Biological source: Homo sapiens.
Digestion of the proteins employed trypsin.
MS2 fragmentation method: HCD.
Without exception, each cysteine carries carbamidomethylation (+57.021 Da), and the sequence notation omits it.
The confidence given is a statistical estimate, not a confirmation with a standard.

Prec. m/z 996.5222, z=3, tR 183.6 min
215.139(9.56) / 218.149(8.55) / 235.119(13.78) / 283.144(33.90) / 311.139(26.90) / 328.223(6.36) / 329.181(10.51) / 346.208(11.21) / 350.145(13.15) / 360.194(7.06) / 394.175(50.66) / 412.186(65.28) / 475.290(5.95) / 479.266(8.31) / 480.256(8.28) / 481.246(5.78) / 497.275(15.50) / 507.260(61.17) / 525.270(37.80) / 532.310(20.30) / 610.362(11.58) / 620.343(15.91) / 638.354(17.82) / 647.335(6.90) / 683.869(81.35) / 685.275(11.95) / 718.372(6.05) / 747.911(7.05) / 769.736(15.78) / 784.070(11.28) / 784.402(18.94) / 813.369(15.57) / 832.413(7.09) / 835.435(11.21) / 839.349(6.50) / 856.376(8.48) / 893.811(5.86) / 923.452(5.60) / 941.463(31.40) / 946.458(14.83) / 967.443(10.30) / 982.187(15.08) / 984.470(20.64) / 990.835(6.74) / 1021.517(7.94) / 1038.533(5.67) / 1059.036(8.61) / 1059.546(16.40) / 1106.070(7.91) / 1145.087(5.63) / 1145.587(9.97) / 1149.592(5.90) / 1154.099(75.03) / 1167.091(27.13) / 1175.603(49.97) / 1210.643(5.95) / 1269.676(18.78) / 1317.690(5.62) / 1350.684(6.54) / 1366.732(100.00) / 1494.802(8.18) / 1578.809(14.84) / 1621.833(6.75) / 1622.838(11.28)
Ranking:
1) FYTLIPHDFGMK[+43.0058]KPPLLNNADSVQAK, very likely, 85%
2) FYTLIPHDFGMKK[+43.0058]PPLLNNADSVQAK, long shot, 10%
Modified residues: carbamylation on K12
Explained intensity: 66%
Bond coverage: 15 of 25
Observed mass: 2986.545 Da
Residues the ladder does not order: F1-Y2, P6-K12, P15-L16, S22-V23, A25-K26
Fragment matches for the leading candidate: 218.149 (y2); 346.208 (y3); 532.310 (y5); 647.335 (y6); 718.372 (y7); 832.413 (y8); 946.458 (y9); 1059.546 (y10); 1269.676 (y12); 1366.732 (y13); 683.869 (y13++); 747.911 (y14++); 1175.603 (y21++); 311.139 (b2); 412.186 (b3); 525.270 (b4); 638.354 (b5); 329.181 (y3-NH3); 1167.091 (y21-NH3++); 394.175 (b3-H2O); 507.260 (b4-H2O); 620.343 (b5-H2O); 283.144 (a2); 497.275 (a4); 610.362 (a5); 990.835 (prec-NH3+++); 215.139 (internal-TL); 235.119 (internal-PH); 328.223 (internal-TLI); 350.145 (internal-PHD); 685.275 (internal-PHDFGM)